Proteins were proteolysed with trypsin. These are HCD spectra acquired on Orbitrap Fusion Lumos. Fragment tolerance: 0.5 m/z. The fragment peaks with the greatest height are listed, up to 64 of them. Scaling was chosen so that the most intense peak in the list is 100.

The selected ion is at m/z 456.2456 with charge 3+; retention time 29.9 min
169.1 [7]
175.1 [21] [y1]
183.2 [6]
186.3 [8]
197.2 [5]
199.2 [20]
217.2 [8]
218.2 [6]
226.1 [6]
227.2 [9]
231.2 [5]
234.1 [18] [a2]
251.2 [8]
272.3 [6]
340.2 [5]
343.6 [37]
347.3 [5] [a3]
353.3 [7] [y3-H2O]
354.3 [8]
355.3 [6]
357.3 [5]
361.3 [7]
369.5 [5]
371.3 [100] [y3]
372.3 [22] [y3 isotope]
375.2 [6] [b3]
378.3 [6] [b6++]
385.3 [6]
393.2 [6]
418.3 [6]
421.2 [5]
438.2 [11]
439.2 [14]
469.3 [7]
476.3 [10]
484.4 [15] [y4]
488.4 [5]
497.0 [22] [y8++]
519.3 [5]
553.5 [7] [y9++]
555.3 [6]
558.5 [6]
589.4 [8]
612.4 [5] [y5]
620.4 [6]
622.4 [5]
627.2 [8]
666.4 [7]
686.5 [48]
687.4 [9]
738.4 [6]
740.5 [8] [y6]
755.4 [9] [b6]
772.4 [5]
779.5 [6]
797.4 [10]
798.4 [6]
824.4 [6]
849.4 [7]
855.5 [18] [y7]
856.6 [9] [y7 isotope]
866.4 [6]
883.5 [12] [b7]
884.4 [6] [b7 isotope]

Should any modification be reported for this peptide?
No, nothing to report.

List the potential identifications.
NFLHDQQIPVR
How sure: 0.99
Alternatives: none close

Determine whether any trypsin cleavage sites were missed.
There are none.

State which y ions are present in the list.
y1, y3, y4, y5, y6, y7, y8 and y9.